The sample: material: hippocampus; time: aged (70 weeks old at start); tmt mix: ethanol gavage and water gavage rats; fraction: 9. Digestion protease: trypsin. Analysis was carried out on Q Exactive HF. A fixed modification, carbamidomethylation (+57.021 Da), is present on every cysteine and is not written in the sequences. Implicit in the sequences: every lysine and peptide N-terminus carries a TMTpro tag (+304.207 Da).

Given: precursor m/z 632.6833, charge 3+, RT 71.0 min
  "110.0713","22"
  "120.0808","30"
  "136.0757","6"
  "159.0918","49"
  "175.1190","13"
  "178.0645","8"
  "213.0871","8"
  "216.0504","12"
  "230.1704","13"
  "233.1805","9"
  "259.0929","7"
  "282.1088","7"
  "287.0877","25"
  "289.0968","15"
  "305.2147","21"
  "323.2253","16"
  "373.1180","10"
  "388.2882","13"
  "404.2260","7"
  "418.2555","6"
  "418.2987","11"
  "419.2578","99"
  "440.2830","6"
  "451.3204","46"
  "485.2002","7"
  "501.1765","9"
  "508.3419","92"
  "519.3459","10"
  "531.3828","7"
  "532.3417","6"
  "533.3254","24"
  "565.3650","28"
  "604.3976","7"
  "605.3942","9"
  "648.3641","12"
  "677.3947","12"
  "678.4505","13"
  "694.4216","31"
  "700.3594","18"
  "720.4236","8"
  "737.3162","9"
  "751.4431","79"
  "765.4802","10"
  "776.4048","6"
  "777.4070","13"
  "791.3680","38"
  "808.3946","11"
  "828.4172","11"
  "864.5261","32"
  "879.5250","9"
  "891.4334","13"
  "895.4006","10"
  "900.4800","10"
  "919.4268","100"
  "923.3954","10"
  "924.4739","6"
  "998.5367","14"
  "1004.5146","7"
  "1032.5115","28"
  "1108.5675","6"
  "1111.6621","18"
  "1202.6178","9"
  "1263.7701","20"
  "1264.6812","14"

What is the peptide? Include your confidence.
NPDCQILGWGK
Confidence: 99%

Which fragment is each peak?
159.0918 = Imm-W; 213.0871 = PD internal; 289.0968 = CQ internal; 305.2147 = cleaved tag; 373.1180 = PDC internal; 419.2578 = b1; 451.3204 = y1; 501.1765 = PDCQ internal; 508.3419 = y2; 677.3947 = y3-NH3; 694.4216 = y3; 751.4431 = y4; 791.3680 = b4; 864.5261 = y5; 891.4334 = a5; 919.4268 = b5; 1004.5146 = a6; 1032.5115 = b6; 1202.6178 = b8